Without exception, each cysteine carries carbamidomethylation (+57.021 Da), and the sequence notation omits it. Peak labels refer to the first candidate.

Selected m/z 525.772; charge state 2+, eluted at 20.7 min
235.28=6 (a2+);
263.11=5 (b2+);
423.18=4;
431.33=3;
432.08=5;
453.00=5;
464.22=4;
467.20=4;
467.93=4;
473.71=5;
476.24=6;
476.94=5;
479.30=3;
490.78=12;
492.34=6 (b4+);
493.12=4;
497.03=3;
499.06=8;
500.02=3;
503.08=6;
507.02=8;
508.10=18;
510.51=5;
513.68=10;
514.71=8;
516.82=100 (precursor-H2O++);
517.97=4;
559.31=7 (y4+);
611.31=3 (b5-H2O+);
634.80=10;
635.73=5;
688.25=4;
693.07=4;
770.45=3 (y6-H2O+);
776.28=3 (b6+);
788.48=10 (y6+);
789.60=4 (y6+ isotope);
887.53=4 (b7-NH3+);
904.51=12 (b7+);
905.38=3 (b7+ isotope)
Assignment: VYNDHFKK, secure
Modifications: none
Formula: C49H71N13O13
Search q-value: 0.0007
Precursor neutral mass: 1049.529 Da

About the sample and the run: The protease used was trypsin. For these measurements the instrument was LTQ Orbitrap XL and fragmentation was done by CID. Fragments were measured at unit resolution, so match them within 0.5 m/z.